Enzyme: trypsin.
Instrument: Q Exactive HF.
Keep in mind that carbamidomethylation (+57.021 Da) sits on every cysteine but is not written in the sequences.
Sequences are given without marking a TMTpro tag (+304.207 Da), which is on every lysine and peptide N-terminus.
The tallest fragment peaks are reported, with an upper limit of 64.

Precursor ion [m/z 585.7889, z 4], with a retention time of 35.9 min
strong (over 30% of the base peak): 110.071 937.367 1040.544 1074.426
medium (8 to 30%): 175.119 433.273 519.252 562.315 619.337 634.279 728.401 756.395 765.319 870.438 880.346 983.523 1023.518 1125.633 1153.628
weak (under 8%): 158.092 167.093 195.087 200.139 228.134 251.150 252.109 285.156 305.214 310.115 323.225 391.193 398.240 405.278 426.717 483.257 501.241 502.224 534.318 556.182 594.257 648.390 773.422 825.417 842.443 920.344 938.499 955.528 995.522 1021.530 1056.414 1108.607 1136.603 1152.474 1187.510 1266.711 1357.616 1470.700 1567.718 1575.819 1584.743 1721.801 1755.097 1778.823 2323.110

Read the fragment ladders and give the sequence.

For the precursor at m/z 585.7889 in charge state 4+, the neutral mass is 2339.126 Da.

y-ion series, C-terminus onward, starting at 19.018 (water plus a proton):
y1 175.119: +156.101 = R
y3 391.193: +216.074 = maybe D + T, or E + S; order not shown
y4 519.252: +128.059 = Q
y5 634.279: +115.027 = D
y6 765.319: +131.040 = M
y7 880.346: +115.027 = D
y8 937.367: +57.021 = G
y9 1074.426: +137.059 = H
y10 1187.510: +113.084 = L/I
y12 1357.616: +170.106 = maybe A + V, or G + L/I; order not shown
y13 1470.700: +113.084 = L/I
y14 1584.743: +114.043 = N
y15 1721.801: +137.058 = H
y16 1778.823: +57.022 = G
MH+ minus the last y ion: 561.31 = maybe A + W, or E + Q, after taking off the terminal +304.21; order not shown

The b ladder begins at 1.007 (a proton) and is read from the N-terminus:
b1 433.273: +432.266 = Q with the terminal +304.21
b2 562.315: +129.042 = E
b3 619.337: +57.022 = G
b4 756.395: +137.058 = H
b5 870.438: +114.043 = N
b6 983.523: +113.085 = L/I
b7 1040.544: +57.021 = G
b8 1153.628: +113.084 = L/I
b9 1266.711: +113.083 = L/I
b(n) 1575.819: +309.108 = an unread stretch

These steps get as far as QEGHNLGLLHGDMDQ[gap 216.074]R, leaving the gaps open. Read L as L or I.

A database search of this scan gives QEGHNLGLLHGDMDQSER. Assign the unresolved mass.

216.074 = SE (calculated 216.075)
Whole peptide: calculated 2339.125 Da, measured 2339.126.

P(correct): 99%
Marked peaks: 175.12 (y1 +R), 391.19 (y3 +SE), 519.25 (y4 +Q), 634.28 (y5 +D), 765.32 (y6 +M), 880.35 (y7 +D), 937.37 (y8 +G), 1074.43 (y9 +H), 1187.51 (y10 +L), 594.26 (y10^2+), 1357.62 (y12 +GL), 1470.70 (y13 +L), 1584.74 (y14 +N), 1721.80 (y15 +H), 1778.82 (y16 +G), 433.27 (b1 +Q), 562.32 (b2 +E), 619.34 (b3 +G), 756.40 (b4 +H), 870.44 (b5 +N), 983.52 (b6 +L), 1040.54 (b7 +G), 1153.63 (b8 +L), 1266.71 (b9 +L), 1575.82 (b12 +HGD), 158.09 (y1-NH3), 501.24 (y4-H2O), 502.22 (y4-NH3), 920.34 (y8-NH3), 1056.41 (y9-H2O), 1567.72 (y14-NH3), 426.72 (b5-H2O^2+), 483.26 (b6-H2O^2+), 1023.52 (b7-NH3), 1136.60 (b8-NH3), 405.28 (a1), 534.32 (a2), 728.40 (a4), 842.44 (a5), 955.53 (a6), 1125.63 (a8), 167.09 (internal-GH-CO), 195.09 (internal-GH), 200.14 (internal-NL-CO), 228.13 (internal-NL), 251.15 (internal-LH), 252.11 (internal-HN), 285.16 (internal-NLG), 310.12 (internal-HGD), 398.24 (internal-NLGL), 110.07 (immonium H), 305.21 (cleaved tag)